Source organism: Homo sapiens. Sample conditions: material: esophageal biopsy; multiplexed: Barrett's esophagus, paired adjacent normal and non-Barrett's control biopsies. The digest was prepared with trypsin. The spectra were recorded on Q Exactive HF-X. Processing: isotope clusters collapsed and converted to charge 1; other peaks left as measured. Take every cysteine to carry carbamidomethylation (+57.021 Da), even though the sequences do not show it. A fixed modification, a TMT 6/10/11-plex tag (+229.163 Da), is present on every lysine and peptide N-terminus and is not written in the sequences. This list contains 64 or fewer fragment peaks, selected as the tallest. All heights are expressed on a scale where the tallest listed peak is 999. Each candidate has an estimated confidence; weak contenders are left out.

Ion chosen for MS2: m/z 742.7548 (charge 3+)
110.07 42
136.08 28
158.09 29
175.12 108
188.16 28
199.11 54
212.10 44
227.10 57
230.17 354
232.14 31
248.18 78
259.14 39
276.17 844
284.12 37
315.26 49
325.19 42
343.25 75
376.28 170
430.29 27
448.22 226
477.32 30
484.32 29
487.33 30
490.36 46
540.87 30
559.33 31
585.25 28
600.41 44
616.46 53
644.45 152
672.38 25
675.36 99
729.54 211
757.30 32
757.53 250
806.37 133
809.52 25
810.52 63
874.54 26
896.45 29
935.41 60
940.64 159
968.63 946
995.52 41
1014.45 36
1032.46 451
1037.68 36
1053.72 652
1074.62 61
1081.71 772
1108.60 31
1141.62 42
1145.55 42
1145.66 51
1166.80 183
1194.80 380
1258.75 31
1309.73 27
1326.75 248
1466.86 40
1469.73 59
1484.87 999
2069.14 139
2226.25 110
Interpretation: GKIPNLLPEGSVDGDTR
Assignment confidence: 0.99
Not ruled out: none found
Chemical formula: C91[13C]8H166N24[15N]2O31
Theoretical neutral mass: 2225.2421 Da
Error: +0.2 ppm
Share of listed intensity explained: 70%
Source protein: Plasminogen activator inhibitor 2 (SERPINB2, P05120)
Neutral mass: 2225.243 Da
Residues the ladder does not order: G1-K2, P4-N5, G10-D13, G14-D15
Explained peaks:
158.09: y_1-NH3
175.12: y_1
199.11: internal PE-CO
212.10: internal PN
227.10: internal PE
230.17: intact tag
259.14: y_2-NH3
276.17: y_2
284.12: internal PEG
325.19: internal IPN
448.22: y_4
585.25: internal PEGSVD
616.46: a_2
644.45: b_2
729.54: a_3
757.53: b_3
806.37: y_8
935.41: y_9
940.64: a_5
968.63: b_5
1014.45: y_10-H2O
1032.46: y_10
1053.72: a_6
1081.71: b_6
1145.55: y_11
1166.80: a_7
1194.80: b_7
1469.73: y_14
2226.25: precursor